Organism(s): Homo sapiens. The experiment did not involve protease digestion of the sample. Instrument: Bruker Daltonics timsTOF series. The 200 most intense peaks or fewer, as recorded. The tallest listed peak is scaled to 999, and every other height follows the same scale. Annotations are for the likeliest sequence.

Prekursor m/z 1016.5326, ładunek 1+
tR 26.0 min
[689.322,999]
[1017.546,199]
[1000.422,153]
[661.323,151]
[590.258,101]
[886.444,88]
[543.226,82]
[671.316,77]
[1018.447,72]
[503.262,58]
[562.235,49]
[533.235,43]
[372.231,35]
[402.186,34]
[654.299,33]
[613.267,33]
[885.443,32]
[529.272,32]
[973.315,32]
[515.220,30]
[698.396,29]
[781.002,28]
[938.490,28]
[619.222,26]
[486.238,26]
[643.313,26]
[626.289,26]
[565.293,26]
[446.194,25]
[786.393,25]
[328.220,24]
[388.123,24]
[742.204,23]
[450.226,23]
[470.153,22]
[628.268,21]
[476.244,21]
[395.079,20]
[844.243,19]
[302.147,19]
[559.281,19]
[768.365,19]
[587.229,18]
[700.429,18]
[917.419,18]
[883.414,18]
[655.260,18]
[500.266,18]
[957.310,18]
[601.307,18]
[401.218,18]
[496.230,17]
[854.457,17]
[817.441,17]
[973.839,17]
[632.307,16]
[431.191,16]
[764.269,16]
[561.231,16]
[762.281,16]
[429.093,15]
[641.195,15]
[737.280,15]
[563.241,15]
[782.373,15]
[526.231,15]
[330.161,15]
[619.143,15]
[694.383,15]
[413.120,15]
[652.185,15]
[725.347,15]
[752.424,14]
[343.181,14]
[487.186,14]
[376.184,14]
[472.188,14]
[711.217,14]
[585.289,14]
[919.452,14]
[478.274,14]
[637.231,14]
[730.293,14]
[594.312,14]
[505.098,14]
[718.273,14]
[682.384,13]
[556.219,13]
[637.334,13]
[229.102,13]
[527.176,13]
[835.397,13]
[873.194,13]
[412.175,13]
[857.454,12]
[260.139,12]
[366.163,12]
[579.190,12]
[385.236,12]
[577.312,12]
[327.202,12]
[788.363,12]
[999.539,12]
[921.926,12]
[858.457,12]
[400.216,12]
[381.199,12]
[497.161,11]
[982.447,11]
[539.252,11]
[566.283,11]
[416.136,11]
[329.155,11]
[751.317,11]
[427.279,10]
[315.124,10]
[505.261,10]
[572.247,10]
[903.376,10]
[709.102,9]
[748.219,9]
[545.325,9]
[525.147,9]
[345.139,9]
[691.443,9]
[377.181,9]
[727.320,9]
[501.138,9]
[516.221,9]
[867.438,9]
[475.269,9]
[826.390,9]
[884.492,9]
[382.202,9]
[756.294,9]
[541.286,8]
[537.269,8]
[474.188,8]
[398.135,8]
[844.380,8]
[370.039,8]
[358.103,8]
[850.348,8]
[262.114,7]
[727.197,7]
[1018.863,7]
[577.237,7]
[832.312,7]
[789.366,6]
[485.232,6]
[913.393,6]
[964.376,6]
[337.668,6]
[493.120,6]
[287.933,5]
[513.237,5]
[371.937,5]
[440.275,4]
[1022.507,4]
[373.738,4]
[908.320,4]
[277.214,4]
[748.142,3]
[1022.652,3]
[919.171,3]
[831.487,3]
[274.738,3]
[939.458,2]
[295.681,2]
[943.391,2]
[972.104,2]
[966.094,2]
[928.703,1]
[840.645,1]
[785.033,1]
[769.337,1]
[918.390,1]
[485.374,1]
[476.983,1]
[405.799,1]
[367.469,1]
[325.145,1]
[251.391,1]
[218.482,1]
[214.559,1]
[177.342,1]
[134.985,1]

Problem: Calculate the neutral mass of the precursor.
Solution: 1015.525 Da, i.e. (m/z − 1.00728) × 1.

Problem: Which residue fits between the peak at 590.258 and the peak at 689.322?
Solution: The gap amounts to 99.064; the matching residue is valine (V) at residue mass 99.068.

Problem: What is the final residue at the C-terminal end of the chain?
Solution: Leucine or isoleucine (L/I)

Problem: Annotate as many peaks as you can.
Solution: 328.220 -> y3+ +PVL | 533.235 -> b5+ | 590.258 -> b6+ +G | 689.322 -> b7+ +V | 885.443 -> b9+ +PV | 515.220 -> b5-H2O+ | 572.247 -> b6-H2O+ | 671.316 -> b7-H2O+ | 768.365 -> b8-H2O+ | 867.438 -> b9-H2O+ | 661.323 -> a7+ | 857.454 -> a9+ | 516.221 -> b5-H2O+ M+1 | 858.457 -> a9+ M+1

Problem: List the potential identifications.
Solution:
#1 GEMKSGVPVL, probability 99%

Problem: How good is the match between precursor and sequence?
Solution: Theoretical m/z 1016.5445; mass error -11.7 ppm.

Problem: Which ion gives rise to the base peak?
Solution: The peak at m/z 689.322 is assigned to b7+, which represents the first 7 residues (GEMKSGV), charge 1+.

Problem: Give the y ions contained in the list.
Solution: y3.

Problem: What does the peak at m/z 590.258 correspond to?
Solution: The ion at m/z 590.258 is b6+, corresponding to the first 6 residues (GEMKSG), charge 1+.